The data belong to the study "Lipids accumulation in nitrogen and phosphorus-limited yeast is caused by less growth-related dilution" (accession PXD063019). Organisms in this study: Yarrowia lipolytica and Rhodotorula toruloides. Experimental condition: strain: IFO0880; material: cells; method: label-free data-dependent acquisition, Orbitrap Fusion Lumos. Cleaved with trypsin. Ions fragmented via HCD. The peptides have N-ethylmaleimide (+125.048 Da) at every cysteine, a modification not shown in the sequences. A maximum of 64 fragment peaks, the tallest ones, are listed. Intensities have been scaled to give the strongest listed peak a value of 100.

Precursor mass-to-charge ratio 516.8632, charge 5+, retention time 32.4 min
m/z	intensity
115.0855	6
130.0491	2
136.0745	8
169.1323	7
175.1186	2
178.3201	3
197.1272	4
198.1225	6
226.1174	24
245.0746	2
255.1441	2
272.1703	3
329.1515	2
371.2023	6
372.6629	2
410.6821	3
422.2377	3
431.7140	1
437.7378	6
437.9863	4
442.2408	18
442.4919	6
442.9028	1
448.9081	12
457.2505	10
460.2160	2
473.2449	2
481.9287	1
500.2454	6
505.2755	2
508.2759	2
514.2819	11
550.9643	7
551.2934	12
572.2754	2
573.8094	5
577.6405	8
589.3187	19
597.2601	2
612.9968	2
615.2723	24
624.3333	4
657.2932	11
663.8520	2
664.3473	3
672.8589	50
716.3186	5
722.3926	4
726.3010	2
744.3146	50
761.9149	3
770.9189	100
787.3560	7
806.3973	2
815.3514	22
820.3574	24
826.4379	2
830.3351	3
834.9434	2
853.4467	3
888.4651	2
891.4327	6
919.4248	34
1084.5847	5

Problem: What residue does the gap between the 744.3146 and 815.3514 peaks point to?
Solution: Measured gap 71.0368 versus residue mass 71.0371: a match to alanine (A).

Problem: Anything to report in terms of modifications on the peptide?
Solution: No, there is none to report.

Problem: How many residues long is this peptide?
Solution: Length: 24 residues.

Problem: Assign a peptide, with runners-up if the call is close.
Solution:
* RVDEDEAPQPVPTHRPLADGGAPR [0.99]

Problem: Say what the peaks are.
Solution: internal PV-CO 169.13; y1 175.12; internal PV 197.13; internal PQ-CO 198.12; internal PQ 226.12; internal DE 245.07; y2-NH3 255.14; y2 272.17; b3 371.20; b6++ 372.66; internal PQPV 422.24; y13+++ 448.91; y5 457.25; y14+++ 481.93; b4 500.25; y10++ 505.28; y15+++ 514.28; y6 572.28; y11++ 573.81; y17+++ 589.32; b5-H2O 597.26; y18+++ 613.00; b5 615.27; y12++ 624.33; y13-H2O++ 663.85; y13-NH3++ 664.35; y13++ 672.86; a6 716.32; y14++ 722.39; b6-H2O 726.30; b6 744.31; y15-H2O++ 761.91; y15++ 770.92; a7 787.36; b7 815.35; y16-NH3++ 826.44; y16++ 834.94; y9 853.45

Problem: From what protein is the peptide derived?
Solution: BY PROTMAP: gi|342321017|gb|EGU12955.1| Proteophosphoglycan ppg4 [Rhodotorula glutinis ATCC 204091] (FGENESH: predicted gene_5.505, A0A0K3CBH1, Rhodotorula toruloides), residues 238 to 261 (shared; other genes: 1).